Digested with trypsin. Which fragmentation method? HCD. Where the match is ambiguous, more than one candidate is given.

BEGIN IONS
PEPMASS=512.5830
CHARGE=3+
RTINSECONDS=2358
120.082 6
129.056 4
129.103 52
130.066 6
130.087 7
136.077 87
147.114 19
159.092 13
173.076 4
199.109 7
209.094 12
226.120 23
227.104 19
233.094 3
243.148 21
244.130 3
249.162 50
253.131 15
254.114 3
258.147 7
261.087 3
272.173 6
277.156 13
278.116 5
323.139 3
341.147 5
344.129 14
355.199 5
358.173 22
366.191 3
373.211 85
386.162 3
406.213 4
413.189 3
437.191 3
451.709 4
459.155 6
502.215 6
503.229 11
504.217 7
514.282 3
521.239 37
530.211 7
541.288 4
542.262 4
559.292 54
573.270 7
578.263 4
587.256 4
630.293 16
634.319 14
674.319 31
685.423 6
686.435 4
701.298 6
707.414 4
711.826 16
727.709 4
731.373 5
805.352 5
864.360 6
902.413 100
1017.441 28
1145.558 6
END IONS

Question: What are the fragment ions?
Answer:
y1 +K: 147.114
y3 +PE: 373.211
y4 +W: 559.292
y5 +D: 674.319
y6 +M: 805.352
y7 +P: 902.413
y7²⁺: 451.709
y8 +D: 1017.441
y9²⁺ +K: 573.270
y10²⁺ +N: 630.293
y11²⁺ +Y: 711.826
b2 +IY: 277.156
b5 +NKD: 634.319
b6 +P: 731.373
b6²⁺: 366.191
y1-H2O: 129.103
y1-NH3: 130.087
y2-H2O: 258.147
y2-NH3²⁺: 130.066
y3-H2O: 355.199
y4-NH3: 542.262
a2: 249.162
int PE-CO: 199.109
int PE-H2O: 209.094
int PE: 227.104
int NK: 243.148
int KD: 244.130
int YN: 278.116
int DPM: 344.129
int NKD: 358.173
int YNK: 406.213
int DPMD: 459.155
int YNKD: 521.239
int PMDW: 530.211
imm. Y: 136.077
imm. W: 159.092

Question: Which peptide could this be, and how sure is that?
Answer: IYNKDPMDWPEK 0.99

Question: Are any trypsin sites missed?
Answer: 1, namely after K4.